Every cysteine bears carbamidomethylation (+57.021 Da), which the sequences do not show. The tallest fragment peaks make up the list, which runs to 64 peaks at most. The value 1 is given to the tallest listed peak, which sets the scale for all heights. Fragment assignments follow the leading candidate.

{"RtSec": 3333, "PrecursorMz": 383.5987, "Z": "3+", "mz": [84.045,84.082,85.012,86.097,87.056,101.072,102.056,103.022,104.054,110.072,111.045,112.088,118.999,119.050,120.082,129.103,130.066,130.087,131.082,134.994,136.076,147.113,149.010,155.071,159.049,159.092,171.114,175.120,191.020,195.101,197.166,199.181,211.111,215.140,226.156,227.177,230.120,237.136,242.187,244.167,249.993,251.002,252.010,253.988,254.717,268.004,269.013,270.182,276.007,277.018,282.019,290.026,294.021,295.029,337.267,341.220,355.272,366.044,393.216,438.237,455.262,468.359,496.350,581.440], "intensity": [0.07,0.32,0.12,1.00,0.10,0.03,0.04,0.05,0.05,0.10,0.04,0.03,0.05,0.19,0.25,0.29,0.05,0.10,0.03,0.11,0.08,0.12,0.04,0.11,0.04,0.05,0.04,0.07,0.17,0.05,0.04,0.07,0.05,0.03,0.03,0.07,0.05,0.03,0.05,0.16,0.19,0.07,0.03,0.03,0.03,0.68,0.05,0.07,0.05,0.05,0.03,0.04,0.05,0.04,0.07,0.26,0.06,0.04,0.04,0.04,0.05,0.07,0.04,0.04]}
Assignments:
ion	m/z
y1 +K	147.113
y2 +P	244.167
y3 +P	341.220
y3^2	171.114
y4 +N	455.262
b2 +IK	242.187
b3 +I	355.272
b4 +I	468.359
b5 +L	581.440
y1-H2O	129.103
y1-NH3	130.087
y2-H2O	226.156
y4-NH3	438.237
imm K-NH3	84.082
imm L/I	86.097
imm N	87.056
Peptide call: IKIILLNPPK
Confidence in the match: very strong
Modified residues: none; Explained intensity: 42%; Cleavages seen: 8 of 9; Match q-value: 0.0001

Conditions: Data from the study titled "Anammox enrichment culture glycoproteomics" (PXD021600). The study's record names Candidatus Kuenenia stuttgartensis and Candidatus Brocadia sapporoensis. Peptides were generated by digestion with trypsin. Mass spectrometer Q Exactive, fragmentation HCD.